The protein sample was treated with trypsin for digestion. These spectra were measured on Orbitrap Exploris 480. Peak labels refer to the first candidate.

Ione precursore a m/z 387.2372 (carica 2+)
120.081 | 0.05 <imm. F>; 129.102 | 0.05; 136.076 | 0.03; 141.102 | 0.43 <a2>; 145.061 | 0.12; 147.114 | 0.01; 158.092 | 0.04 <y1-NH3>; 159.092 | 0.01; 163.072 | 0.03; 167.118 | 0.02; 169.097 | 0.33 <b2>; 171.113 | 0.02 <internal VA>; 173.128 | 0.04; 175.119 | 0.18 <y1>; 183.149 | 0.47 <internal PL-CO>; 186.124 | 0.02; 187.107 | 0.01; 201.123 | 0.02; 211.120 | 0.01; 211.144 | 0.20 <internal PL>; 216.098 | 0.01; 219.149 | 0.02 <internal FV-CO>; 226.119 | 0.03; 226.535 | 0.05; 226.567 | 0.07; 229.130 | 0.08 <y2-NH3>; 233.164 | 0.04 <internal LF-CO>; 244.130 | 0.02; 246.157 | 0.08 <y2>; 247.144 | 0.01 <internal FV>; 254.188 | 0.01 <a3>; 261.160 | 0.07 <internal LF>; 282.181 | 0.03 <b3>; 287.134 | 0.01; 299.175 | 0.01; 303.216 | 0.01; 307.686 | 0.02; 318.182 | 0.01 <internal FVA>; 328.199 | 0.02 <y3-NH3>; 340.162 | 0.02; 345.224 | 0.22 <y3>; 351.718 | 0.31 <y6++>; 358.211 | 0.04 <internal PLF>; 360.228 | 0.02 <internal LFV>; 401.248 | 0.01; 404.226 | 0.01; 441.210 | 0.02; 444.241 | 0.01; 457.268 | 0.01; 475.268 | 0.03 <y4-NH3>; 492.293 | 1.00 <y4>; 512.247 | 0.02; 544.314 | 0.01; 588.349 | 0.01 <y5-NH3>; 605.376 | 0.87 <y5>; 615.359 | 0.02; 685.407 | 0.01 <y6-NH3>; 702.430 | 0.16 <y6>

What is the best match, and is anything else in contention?
APLFVAR
Confidence: firm

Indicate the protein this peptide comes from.
Flavin-dependent thymidylate synthase (thyX, H9UE68), residues 86 to 92.

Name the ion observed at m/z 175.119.
m/z 175.119 represents y1, namely the last residue (R), charge 1+.